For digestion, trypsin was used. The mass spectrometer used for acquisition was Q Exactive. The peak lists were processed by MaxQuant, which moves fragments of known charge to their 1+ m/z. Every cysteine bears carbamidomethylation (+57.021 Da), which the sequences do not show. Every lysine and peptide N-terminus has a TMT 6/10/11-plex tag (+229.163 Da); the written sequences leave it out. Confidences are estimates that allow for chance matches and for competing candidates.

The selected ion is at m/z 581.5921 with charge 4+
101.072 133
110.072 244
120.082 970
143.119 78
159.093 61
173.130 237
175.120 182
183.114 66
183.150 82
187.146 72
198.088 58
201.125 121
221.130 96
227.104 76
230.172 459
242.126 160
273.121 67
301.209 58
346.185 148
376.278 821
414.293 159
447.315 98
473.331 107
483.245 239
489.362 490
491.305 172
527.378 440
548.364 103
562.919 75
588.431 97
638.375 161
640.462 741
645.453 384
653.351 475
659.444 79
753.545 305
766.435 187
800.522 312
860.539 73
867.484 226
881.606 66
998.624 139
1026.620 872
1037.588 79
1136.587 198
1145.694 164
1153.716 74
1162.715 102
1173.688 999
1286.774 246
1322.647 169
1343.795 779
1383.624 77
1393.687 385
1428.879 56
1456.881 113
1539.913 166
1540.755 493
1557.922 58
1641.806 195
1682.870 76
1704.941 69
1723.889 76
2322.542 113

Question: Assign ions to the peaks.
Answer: 175.120 = y1 +R, 346.185 = y3 +NG, 483.245 = y4 +H, 242.126 = y4++, 653.351 = y6 +AV, 766.435 = y7 +I, 867.484 = y8 +T, 1037.588 = y10 +GL, 800.522 = b5, 1026.620 = b7 +PE, 1173.688 = b8 +F, 1286.774 = b9 +I, 1343.795 = b10 +G, 1456.881 = b11 +L, 1557.922 = b12 +T, 1539.913 = b12-H2O, 998.624 = a7, 1145.694 = a8, 1428.879 = a11, 227.104 = int(PE), 110.072 = Imm-H, 120.082 = Imm-F, 230.172 = cleaved tag

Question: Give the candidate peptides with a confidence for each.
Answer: RSTILPEFIGLTIAVHNGR
Certainty: 0.99

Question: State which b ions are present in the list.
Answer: b5, b7, b8, b9, b10, b11 and b12.